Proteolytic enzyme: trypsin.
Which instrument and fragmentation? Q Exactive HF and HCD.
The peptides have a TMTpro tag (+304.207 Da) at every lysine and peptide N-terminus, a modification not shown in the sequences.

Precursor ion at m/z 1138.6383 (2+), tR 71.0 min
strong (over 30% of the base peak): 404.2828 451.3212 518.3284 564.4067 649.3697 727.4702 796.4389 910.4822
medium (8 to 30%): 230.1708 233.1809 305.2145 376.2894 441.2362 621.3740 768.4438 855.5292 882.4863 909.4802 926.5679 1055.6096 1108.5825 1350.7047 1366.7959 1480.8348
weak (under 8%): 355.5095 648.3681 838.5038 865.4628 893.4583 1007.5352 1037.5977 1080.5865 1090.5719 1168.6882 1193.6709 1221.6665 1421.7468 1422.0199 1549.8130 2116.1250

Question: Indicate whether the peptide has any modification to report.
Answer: No, none to report.

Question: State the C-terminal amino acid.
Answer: The residue is lysine (K).

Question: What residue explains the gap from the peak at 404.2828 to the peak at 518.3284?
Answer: Gap: 114.0456 | Match: asparagine (N) | Residue mass: 114.0429

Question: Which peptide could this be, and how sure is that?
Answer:
- VNMFNPTLEAQYIK: 99%

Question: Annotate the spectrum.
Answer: b5 = 910.4822, y1 = 451.3212, b4 = 796.4389, b2 = 518.3284, b1 = 404.2828, y3 = 727.4702, y2 = 564.4067, b3 = 649.3697, y9 = 1366.7959, whole tag = 305.2145, y5 = 926.5679, a1 = 376.2894, a4 = 768.4438, a3 = 621.3740, y4 = 855.5292, y6 = 1055.6096, a5 = 882.4863, b9 = 1350.7047, b7 = 1108.5825, y10 = 1480.8348, int PTLE = 441.2362, y4-NH3 = 838.5038, y7 = 1168.6882, a8 = 1193.6709, y6-H2O = 1037.5977, b8 = 1221.6665, b5-NH3 = 893.4583, b6 = 1007.5352, b7-H2O = 1090.5719, b11 = 1549.8130, a7 = 1080.5865, b10 = 1421.7468

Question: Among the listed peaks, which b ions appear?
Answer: b1, b2, b3, b4, b5, b6, b7, b8, b9, b10 and b11.